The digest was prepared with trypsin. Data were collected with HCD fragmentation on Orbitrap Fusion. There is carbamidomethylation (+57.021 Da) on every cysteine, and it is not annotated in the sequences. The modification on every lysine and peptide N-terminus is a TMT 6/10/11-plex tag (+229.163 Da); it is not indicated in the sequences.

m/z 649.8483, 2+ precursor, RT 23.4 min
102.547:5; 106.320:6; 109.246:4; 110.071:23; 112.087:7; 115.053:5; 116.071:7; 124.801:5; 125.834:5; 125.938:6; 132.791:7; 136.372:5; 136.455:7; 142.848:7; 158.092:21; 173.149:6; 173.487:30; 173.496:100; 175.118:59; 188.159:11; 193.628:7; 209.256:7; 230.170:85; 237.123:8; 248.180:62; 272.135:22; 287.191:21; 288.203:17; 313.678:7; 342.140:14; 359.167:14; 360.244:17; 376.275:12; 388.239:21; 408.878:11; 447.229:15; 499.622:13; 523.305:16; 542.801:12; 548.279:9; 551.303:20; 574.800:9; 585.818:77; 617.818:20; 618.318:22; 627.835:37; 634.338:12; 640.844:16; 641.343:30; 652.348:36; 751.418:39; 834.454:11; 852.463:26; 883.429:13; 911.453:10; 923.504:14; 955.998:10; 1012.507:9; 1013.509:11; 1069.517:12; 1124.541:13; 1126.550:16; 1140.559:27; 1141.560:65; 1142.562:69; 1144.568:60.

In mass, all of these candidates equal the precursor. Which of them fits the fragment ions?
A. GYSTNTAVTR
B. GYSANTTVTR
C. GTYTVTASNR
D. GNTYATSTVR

Best fit: C
The matched b and y ions number 3 for A, 3 for B, 12 for C and 3 for D.

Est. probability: 99%
Fragment annotation:
* 175.12 = y1
* 447.23 = y4
* 548.28 = y5
* 911.45 = y8
* 1012.51 = y9
* 287.19 = b1
* 388.24 = b2
* 551.30 = b3
* 652.35 = b4
* 751.42 = b5
* 852.46 = b6
* 923.50 = b7
* 158.09 = y1-NH3
* 272.14 = y2-NH3
* 359.17 = y3-NH3
* 634.34 = b4-H2O
* 834.45 = b6-H2O
* 360.24 = a2
* 523.31 = a3
* 640.84 = prec-H2O++
* 112.09 = immonium R-NH3
* 230.17 = cleaved tag
* 1013.51 = y9 isotope